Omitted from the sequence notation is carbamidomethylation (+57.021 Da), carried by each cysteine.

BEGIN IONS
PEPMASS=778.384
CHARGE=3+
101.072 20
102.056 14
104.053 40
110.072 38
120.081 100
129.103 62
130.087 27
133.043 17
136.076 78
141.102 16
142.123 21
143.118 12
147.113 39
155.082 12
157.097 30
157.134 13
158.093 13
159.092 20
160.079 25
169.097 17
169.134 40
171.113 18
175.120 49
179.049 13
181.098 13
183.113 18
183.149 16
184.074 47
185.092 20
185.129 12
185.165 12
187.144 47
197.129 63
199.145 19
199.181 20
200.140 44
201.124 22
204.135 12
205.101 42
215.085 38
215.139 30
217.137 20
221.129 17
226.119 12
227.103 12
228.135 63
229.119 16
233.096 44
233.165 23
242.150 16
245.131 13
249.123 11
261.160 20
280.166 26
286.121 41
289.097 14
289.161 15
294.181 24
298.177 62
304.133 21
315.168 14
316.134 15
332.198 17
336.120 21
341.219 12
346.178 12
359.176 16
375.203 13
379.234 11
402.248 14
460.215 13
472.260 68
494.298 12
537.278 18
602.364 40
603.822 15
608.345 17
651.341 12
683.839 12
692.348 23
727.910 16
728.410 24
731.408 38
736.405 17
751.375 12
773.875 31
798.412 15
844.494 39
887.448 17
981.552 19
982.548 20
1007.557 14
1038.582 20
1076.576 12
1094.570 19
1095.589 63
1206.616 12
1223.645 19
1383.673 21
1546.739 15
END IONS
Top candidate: MTALGYDIDATSSGTLQNSLFK
Confidence: very likely
Modifications: none; Chemical formula: C101H161N25O36S; Matched intensity: 29%; Backbone bonds with an ion: 10 of 21; Taxon: Neurospora crassa
Interpreted peaks: y1 = 147.113, y2 = 294.181, y3++ = 204.135, y4 = 494.298, y5 = 608.345, y6 = 736.405, y9 = 1007.557, y10 = 1094.570, b2 = 233.096, b3 = 304.133, y1-H2O = 129.103, y1-NH3 = 130.087, y10-H2O = 1076.576, b2-H2O = 215.085, b3-H2O = 286.121, a2 = 205.101, internal ALG = 242.150, internal NSL = 315.168, internal GYD = 336.120, imm. Q = 101.072, imm. M = 104.053, imm. F = 120.081, imm. Y = 136.076

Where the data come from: The biological source of the sample is Neurospora crassa. Recorded for this sample: strain: FGSC 2489; genotype: wild type; medium: Vogel's salts, pre-grown on 2% sucrose; treatment: D-galacturonic acid + L-rhamnose; dose: 1 mM each; time: 2 minute. Digested with trypsin. For these measurements the instrument was Q Exactive.